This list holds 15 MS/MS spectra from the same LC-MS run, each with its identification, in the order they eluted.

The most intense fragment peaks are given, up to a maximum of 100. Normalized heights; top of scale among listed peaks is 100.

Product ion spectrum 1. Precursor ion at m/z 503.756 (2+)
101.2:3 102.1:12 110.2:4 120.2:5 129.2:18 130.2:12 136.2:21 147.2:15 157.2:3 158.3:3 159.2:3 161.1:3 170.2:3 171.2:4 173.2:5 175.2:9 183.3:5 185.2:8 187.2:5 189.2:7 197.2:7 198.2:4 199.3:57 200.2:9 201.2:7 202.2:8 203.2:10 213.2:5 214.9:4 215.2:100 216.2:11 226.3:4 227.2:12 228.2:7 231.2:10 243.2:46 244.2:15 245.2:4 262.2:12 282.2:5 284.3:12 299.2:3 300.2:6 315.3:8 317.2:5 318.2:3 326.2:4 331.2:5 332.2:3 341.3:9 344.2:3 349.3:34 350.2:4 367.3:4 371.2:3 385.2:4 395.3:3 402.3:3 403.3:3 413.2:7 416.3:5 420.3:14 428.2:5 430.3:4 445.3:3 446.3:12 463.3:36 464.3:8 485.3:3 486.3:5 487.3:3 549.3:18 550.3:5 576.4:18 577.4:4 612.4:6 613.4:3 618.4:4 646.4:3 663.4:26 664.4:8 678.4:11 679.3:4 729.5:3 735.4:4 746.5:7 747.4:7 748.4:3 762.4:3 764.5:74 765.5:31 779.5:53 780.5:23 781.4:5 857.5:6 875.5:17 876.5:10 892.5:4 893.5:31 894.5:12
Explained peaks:
y1 147.2
y2 262.2
y3 349.3
y4 463.3
y5 576.4
y6 663.4
y7 764.5
y8 893.5
b2 243.2
b3 344.2
y1-H2O 129.2
y4-H2O 445.3
y4-NH3 446.3
y6-NH3 646.4
y7-H2O 746.5
y7-NH3 747.4
y8-H2O 875.5
b3-H2O 326.2
b4-H2O 413.2
a2 215.2
y3 iso1 350.2
y4 iso1 464.3
y5 iso1 577.4
y6 iso1 664.4
y7-NH3 iso1 748.4
y7 iso1 765.5
y8 iso1 894.5
Best match: IETSLNSDK [99%]
Bond coverage: 8 of 8
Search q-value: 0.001
Organism: Apis mellifera

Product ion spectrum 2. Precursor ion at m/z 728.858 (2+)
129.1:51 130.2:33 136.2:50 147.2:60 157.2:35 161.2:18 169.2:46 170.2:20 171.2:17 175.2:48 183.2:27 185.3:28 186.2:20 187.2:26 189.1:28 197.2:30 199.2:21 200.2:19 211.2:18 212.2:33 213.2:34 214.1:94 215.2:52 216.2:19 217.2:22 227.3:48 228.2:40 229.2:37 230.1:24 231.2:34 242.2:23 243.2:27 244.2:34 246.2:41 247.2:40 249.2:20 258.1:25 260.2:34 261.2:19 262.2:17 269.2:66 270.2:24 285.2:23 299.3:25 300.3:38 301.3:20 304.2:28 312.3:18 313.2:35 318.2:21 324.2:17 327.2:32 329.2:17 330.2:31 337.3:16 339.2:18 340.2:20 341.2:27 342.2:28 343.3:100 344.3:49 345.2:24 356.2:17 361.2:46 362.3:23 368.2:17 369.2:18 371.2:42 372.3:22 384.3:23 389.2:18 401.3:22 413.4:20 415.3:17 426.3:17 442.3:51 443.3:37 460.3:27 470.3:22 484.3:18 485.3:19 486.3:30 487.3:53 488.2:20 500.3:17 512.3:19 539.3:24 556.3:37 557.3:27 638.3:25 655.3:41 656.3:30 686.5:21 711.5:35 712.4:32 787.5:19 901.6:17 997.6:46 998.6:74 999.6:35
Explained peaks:
y1 147.2
y2 246.2
y3 343.3
y4 442.3
y5 556.3
y9 997.6
b2 157.2
b3 214.1
b4 345.2
b5 460.3
b6 557.3
b4-H2O 327.2
a2 129.1
y5-NH3 or b6-H2O 539.3
Best match: VGGMDPNTENVPVK [99%]
Bond coverage: 10 of 13
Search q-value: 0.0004
Organism: Apis mellifera
Peptide ends: one end was not made by the enzyme

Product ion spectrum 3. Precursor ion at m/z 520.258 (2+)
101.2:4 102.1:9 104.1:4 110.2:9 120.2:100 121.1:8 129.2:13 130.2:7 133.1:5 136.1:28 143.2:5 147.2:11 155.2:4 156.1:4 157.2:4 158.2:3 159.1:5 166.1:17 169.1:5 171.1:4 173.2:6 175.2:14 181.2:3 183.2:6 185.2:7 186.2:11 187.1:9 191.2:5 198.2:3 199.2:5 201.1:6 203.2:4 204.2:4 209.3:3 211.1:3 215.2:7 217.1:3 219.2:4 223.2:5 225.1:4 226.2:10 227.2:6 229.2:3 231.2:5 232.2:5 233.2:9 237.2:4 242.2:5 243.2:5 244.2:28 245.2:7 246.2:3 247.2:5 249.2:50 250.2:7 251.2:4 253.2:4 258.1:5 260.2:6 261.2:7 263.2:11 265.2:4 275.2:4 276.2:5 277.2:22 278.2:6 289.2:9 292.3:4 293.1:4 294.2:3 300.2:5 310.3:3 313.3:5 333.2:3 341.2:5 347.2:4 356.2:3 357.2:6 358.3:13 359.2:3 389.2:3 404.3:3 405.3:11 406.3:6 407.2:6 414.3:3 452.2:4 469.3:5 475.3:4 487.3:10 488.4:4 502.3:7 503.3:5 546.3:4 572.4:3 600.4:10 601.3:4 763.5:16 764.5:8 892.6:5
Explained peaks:
y1 147.2
y2 244.2
y3 358.3
y4 487.3
y5 600.4
y6 763.5
y7 892.6
b2 277.2
y1-H2O 129.2
y2-H2O 226.2
y3-NH3 341.2
y4-H2O 469.3
a2 249.2
Imm-Y 136.1
y3 iso1 359.2
y4 iso1 488.4
y5 iso1 601.3
y6 iso1 764.5
Best match: FEYLENPK [99%]
Bond coverage: 7 of 7
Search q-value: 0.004
Organism: Apis mellifera
Peptide ends: one end was not made by the enzyme

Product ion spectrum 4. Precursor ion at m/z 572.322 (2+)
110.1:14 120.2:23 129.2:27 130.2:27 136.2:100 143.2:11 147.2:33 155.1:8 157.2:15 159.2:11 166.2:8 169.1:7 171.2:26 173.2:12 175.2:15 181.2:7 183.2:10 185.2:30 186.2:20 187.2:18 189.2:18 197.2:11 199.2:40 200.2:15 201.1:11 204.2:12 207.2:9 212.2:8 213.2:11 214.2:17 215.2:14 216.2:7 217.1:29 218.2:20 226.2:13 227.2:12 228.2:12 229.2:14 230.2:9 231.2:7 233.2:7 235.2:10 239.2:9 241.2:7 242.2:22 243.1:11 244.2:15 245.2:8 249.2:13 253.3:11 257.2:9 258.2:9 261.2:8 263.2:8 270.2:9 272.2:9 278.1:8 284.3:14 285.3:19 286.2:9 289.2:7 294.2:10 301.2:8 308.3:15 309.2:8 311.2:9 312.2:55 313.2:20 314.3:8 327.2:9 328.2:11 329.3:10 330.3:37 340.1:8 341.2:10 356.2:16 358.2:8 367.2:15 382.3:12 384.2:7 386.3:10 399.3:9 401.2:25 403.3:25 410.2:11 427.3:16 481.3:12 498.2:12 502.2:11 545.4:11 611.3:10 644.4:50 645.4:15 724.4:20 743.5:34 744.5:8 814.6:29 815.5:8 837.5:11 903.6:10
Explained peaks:
y1 147.2
y2 218.2
y3 289.2
y4 403.3
y7 644.4
y8 743.5
y9 814.6
b2 217.1
b3 330.3
b4 401.2
y1-H2O 129.2
y3-NH3 272.2
y4-NH3 386.3
b2-H2O 199.2
b3-H2O 312.2
b9-H2O 837.5
a2 189.2
y7 iso1 645.4
y8 iso1 744.5
y9 iso1 815.5
Best match: DTLAVAAVNAAK [99%]
Bond coverage: 8 of 11
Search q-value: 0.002
Organism: Apis mellifera

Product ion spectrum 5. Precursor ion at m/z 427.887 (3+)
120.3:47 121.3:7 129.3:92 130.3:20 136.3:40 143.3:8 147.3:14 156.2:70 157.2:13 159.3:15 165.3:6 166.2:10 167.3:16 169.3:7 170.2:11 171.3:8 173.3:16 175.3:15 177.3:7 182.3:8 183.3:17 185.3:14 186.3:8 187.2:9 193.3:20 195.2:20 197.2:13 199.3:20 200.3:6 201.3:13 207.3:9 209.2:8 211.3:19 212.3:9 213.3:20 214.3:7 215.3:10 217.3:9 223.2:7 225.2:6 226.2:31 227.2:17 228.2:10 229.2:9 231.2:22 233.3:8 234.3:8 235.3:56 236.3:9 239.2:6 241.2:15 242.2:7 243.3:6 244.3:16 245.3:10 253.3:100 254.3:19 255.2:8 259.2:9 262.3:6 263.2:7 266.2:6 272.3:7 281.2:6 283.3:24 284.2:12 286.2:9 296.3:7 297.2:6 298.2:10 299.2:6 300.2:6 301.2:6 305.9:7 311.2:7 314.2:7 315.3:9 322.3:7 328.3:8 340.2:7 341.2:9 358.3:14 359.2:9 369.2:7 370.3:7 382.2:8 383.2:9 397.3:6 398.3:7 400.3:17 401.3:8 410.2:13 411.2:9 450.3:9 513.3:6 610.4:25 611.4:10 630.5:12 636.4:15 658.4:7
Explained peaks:
y1 156.2
y2 253.3
y3 400.3
y4 513.3
y5 610.4
b2 259.2
y2-H2O 235.3
a2 231.2
Imm-F 120.3
y5 iso1 611.4
Best match: EELGDKPLFPH [98%]
Bond coverage: 6 of 10
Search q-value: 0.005
Organism: Apis mellifera
Peptide ends: one end was not made by the enzyme

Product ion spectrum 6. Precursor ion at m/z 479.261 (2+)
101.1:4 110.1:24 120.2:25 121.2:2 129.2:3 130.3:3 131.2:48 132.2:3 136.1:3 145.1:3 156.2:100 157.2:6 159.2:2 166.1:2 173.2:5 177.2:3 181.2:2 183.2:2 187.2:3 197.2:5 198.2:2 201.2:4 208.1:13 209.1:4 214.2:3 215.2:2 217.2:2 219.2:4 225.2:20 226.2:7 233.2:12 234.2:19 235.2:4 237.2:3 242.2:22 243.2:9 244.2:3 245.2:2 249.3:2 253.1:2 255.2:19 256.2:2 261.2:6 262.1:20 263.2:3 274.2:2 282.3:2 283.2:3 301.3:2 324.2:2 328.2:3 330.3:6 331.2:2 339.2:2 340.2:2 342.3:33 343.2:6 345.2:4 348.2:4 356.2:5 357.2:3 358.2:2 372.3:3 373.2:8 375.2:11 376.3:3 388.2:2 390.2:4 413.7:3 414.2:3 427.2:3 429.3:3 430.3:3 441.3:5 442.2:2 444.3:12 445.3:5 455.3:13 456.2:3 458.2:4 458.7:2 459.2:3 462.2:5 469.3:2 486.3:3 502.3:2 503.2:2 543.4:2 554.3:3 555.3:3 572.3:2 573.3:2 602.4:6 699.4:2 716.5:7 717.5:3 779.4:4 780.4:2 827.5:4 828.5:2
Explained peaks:
y1 156.2
y2 255.2
y3 342.3
y4 455.3
y5 602.4
y6 716.5
b2 242.2
b3 356.2
b4 503.2
y2-H2O 237.2
y3-H2O 324.2
y6-NH3 699.4
y7-NH3 827.5
b2-NH3 225.2
b3-NH3 339.2
b4-NH3 486.3
a2 214.2
Imm-H 110.1
Imm-F 120.2
y4 iso1 456.2
y6 iso1 717.5
y7-NH3 iso1 828.5
Best match: LQNFISVH [99%]
Bond coverage: 6 of 7
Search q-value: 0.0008
Organism: Apis mellifera
Peptide ends: one end was not made by the enzyme

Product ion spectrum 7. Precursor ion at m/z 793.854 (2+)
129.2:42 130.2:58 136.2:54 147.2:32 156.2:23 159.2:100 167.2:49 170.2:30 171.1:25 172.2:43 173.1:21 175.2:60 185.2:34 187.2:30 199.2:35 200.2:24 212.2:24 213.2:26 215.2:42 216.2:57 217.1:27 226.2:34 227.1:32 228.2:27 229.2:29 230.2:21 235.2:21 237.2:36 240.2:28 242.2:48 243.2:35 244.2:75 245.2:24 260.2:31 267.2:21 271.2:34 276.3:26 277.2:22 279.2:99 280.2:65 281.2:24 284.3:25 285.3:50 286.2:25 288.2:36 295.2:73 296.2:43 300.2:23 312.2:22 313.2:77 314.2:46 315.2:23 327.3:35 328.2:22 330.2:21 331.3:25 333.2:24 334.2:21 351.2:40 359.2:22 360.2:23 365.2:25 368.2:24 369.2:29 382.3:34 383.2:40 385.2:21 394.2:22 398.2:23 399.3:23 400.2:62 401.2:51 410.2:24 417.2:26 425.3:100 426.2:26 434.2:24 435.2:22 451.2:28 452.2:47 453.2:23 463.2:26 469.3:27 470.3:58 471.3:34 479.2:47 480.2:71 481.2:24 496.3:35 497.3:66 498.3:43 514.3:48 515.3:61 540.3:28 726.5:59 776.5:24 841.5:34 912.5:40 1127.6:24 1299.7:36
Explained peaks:
y1 175.2
y3 425.3
y4 540.3
y5 726.5
y6 841.5
y7 912.5
y9 1127.6
y11 1299.7
b3-H2O 327.3
a2 260.2
y2 or b2 288.2
y3 iso1 426.2
Best match: WTGDNTADWDHLR [90%]
Bond coverage: 8 of 12
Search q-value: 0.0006
Organism: Apis mellifera
Peptide ends: one end was not made by the enzyme

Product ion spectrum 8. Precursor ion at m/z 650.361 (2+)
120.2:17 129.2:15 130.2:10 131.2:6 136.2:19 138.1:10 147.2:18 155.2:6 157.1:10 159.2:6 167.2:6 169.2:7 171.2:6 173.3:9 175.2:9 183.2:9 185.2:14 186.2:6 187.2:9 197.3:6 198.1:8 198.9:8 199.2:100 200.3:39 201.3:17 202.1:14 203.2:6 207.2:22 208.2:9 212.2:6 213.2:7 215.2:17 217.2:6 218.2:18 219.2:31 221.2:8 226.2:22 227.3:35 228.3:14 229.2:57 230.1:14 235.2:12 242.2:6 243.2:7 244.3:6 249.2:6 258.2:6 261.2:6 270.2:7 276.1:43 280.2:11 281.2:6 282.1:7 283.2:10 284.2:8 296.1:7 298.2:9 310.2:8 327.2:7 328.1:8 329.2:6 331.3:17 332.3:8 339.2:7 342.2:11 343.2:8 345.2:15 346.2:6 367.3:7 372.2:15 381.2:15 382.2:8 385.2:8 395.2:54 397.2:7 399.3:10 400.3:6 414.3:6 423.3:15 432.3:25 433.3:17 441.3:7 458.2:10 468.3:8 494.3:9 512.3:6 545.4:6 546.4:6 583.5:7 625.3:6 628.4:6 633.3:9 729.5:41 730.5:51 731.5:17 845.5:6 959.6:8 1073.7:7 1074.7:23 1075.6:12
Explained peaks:
y1 147.2
y2 218.2
y3 331.3
y4 432.3
y5 545.4
y7 729.5
y10 1073.7
b2 227.3
b3 342.2
y1-H2O 129.2
a2 199.2
Best match: LLDNDPSITLAK [99%]
Bond coverage: 8 of 11
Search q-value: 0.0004
Organism: Apis mellifera
Peptide ends: one end was not made by the enzyme

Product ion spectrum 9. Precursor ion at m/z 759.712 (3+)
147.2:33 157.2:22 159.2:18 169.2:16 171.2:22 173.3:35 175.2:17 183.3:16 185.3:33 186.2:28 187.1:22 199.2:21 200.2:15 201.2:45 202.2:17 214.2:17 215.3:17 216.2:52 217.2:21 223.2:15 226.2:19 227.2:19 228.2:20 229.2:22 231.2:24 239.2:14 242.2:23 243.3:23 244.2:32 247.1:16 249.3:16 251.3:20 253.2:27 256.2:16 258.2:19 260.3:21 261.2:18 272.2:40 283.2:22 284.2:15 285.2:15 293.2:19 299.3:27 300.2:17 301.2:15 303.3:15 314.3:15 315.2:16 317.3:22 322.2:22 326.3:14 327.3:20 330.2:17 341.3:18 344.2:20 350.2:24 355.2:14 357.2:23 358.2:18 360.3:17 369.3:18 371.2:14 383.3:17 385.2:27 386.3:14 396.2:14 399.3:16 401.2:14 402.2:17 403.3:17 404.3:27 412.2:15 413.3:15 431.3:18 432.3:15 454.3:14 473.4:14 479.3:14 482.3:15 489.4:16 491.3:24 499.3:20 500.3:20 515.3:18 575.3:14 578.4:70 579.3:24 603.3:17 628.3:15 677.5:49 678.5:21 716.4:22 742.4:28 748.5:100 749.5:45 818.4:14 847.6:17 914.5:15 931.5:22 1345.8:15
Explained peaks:
y1 147.2
y2 260.3
y3 317.3
y4 404.3
y5 491.3
y6 578.4
y7 677.5
y8 748.5
y9 847.6
y14 1345.8
b2 216.2
b3 303.3
b7 818.4
b8 931.5
y2-H2O 242.2
y3-H2O 299.3
y5-H2O 473.4
y6 iso1 579.3
y7 iso1 678.5
y8 iso1 749.5
Best match: TNSNYTHLPSAENVAVSSSGLK selected as M+1 [99%]
Bond coverage: 13 of 21
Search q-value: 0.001
Organism: Apis mellifera

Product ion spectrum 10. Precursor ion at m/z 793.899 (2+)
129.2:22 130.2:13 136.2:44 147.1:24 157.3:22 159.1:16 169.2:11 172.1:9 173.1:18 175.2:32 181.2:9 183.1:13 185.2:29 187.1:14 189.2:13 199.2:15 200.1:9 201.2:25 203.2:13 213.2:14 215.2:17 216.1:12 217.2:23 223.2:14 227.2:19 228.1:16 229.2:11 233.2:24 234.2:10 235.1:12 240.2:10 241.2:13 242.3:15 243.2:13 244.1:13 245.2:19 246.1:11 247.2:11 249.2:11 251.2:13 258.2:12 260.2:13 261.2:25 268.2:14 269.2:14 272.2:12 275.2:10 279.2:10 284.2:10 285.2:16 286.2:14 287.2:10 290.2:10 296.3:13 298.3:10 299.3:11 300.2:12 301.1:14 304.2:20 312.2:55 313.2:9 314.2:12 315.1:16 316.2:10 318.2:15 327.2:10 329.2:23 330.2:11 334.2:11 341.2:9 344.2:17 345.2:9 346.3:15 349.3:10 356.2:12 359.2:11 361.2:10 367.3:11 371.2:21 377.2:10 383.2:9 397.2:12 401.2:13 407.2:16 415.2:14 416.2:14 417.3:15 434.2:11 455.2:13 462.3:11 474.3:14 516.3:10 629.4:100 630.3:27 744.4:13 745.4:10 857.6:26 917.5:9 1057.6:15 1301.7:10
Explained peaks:
y1 175.2
y2 304.2
y5 629.4
y6 744.4
y7 857.6
y9 1057.6
y11 1301.7
b2 185.2
b4 401.2
y3-H2O 415.2
y3-NH3 416.2
b3-H2O 268.2
b4-H2O 383.2
a3 258.2
a2 or y1-H2O 157.3
y5 iso1 630.3
Best match: LATDESIIDPVEER [99%]
Bond coverage: 9 of 13
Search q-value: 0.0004
Organism: Apis mellifera
Peptide ends: one end was not made by the enzyme

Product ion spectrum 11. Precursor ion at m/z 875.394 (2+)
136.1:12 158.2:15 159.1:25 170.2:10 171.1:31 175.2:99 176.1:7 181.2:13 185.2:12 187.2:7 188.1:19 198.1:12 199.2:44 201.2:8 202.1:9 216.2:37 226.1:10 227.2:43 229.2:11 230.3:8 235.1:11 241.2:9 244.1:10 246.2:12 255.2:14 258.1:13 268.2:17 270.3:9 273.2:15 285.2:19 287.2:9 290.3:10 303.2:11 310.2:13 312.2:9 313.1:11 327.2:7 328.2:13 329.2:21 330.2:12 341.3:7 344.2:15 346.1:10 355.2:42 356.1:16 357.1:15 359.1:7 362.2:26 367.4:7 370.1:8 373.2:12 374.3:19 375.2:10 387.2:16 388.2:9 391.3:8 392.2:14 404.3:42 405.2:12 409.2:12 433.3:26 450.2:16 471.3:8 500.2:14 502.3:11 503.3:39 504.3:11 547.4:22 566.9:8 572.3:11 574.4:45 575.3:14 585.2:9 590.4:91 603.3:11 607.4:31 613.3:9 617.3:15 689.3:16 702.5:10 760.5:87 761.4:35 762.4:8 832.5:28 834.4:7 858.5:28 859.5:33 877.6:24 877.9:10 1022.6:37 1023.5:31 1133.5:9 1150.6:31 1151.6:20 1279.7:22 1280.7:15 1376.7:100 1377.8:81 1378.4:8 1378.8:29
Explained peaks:
y1 175.2
y2 290.3
y3 404.3
y4 503.3
y5 574.4
y6 760.5
y8 1022.6
y9 1150.6
y10 1279.7
y11 1376.7
b3 273.2
b4 374.3
b5 471.3
y1-NH3 158.2
y3-NH3 387.2
y9-NH3 1133.5
y9-H2O++ 566.9
b3-H2O 255.2
a4 346.1
a6 572.3
y3 iso1 405.2
y4 iso1 504.3
y5 iso1 575.3
y6 iso1 761.4
y8 iso1 1023.5
y9 iso1 1151.6
y10 iso1 1280.7
y11 iso1 1377.8
Best match: ASNTPEQFDWAVNDR [99%]
Bond coverage: 11 of 14
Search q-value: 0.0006
Organism: Apis mellifera
Peptide ends: one end was not made by the enzyme

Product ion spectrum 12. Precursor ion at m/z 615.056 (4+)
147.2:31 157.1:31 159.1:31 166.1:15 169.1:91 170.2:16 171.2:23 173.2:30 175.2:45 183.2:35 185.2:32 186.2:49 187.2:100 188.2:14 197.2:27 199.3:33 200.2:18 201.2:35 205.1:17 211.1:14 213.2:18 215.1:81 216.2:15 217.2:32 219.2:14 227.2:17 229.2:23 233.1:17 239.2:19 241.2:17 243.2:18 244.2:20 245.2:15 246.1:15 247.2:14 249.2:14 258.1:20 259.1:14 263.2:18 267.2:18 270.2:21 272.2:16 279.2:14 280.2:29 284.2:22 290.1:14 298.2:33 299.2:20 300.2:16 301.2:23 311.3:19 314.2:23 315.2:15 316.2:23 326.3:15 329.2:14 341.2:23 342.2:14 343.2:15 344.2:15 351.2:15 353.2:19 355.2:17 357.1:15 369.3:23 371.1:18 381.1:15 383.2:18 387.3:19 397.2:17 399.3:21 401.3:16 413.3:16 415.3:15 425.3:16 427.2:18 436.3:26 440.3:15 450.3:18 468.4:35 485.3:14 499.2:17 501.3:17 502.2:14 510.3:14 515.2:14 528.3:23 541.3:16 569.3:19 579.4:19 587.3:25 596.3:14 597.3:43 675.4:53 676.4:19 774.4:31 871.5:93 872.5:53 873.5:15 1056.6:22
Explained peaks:
y1 175.2
y2 290.1
y3 427.2
y4 528.3
y5 675.4
y6 774.4
y7 871.5
y9 1056.6
b2 215.1
b3 314.2
b4 415.3
y1-H2O 157.1
y2-H2O 272.2
y4-H2O 510.3
b2-H2O 197.2
b4-H2O 397.2
a2 187.2
y5 iso1 676.4
y7 iso1 872.5
Best match: VDVTMDNLHEFVGKPVFTHDR selected as M+1 [98%]
Bond coverage: 11 of 20
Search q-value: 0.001
Organism: Apis mellifera

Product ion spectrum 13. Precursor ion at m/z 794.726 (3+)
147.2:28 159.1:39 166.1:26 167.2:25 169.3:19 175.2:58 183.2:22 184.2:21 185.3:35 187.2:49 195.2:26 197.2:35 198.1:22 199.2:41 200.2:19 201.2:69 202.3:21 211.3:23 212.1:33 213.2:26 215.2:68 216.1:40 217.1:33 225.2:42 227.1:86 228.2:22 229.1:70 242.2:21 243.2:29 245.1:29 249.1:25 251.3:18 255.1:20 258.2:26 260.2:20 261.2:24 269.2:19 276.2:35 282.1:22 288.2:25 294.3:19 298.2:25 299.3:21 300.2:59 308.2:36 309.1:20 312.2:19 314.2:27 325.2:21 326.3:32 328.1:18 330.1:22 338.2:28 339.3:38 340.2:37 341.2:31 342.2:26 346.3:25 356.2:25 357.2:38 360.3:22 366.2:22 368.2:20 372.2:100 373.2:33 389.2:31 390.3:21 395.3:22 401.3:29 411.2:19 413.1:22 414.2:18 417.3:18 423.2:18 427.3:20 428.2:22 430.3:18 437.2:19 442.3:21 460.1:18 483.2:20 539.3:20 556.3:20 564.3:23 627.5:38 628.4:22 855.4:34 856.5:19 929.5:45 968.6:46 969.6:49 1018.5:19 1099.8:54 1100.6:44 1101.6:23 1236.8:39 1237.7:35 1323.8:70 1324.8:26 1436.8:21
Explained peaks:
y1 175.2
y2 288.2
y3 401.3
y3++ 201.2
y5 627.5
y7 855.4
y8 968.6
y9 1099.8
y10 1236.8
y11 1323.8
y11+++ 442.3
y12 1436.8
b2 243.2
b3-H2O 372.2
b10-H2O++ 564.3
a2 215.2
b3-H2O iso1 373.2
y7 iso1 856.5
y9 iso1 1100.6
y10 iso1 1237.7
y11 iso1 1324.8
Best match: ELM[Oxidation]QSNPEISHMLNNPELLR selected as M+1 [99%]
Bond coverage: 11 of 19
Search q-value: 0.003
Organism: Apis mellifera

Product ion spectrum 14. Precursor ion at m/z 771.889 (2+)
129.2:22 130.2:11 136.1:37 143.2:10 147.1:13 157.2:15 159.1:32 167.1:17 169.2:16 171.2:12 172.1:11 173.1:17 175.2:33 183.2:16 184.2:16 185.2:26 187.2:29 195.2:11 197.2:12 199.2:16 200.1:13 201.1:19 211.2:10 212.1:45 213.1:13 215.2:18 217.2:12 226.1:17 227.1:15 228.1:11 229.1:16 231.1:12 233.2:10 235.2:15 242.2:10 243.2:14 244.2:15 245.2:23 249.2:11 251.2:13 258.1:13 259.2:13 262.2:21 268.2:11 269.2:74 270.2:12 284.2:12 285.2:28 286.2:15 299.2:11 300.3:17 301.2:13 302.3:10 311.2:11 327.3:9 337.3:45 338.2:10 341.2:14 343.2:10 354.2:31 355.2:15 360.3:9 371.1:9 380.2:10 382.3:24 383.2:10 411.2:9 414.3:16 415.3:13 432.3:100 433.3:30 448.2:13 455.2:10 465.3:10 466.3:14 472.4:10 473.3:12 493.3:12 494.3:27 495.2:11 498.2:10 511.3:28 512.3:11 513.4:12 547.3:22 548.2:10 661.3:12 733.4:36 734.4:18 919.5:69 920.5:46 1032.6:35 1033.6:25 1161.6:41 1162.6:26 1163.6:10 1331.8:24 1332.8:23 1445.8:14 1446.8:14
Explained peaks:
y1 175.2
y2 262.2
y4 432.3
y5 547.3
y6 733.4
y7 919.5
y8 1032.6
y9 1161.6
y11 1331.8
y12 1445.8
b2 212.1
b3 269.2
b4 382.3
b5 511.3
y2-NH3 245.2
y4-H2O 414.3
b3-H2O 251.2
b5-H2O 493.3
b5-NH3 494.3
a4 354.2
Imm-W 159.1
y4 iso1 433.3
b5-NH3 iso1 495.2
b5 iso1 512.3
y5 iso1 548.2
y6 iso1 734.4
y7 iso1 920.5
y8 iso1 1033.6
y9 iso1 1162.6
y11 iso1 1332.8
y12 iso1 1446.8
Best match: PNGLEIWWDGISR [99%]
Bond coverage: 11 of 12
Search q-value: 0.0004
Organism: Apis mellifera
Peptide ends: one end was not made by the enzyme

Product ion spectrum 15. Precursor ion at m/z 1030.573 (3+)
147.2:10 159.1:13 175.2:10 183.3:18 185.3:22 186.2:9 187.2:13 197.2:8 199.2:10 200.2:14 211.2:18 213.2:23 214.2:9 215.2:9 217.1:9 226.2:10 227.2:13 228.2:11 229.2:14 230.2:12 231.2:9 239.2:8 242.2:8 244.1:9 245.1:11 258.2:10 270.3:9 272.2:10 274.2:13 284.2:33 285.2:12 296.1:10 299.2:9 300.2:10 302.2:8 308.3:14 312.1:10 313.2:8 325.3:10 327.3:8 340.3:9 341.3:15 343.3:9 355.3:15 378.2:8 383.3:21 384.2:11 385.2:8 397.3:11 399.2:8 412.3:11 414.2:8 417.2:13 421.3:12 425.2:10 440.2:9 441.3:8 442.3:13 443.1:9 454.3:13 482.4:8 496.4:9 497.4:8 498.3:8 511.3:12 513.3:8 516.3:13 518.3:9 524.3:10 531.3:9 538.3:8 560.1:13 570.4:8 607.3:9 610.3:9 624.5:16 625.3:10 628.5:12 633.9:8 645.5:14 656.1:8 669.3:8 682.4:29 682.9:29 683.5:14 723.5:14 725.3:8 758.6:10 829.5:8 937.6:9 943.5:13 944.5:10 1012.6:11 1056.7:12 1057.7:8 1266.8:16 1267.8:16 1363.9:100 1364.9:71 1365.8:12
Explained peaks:
y1 175.2
y3 417.2
y4 516.3
y5 645.5
y7 829.5
y8 943.5
y9 1056.7
y11 1266.8
y11++ 633.9
y12 1363.9
b2 213.2
b3 284.2
b4 383.3
b5 496.4
b7 624.5
b8 723.5
b10 937.6
y3-H2O 399.2
a4 355.3
y9 iso1 1057.7
y12 iso1 1364.9
Best match: IVAVIGAVVDVQFDDALPPILNALEVQNR selected as M+1 [99%]
Bond coverage: 16 of 28
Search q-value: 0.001
Organism: Apis mellifera

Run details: Biological source: Apis mellifera. Conditions of this sample: material: hemocytes; extract: cell-surface tryptic shaving peptides. The digesting enzyme was trypsin. Precursors were fragmented using HCD; instrument: Orbitrap Exploris 240. Expect fragment mass errors of up to 0.5 m/z.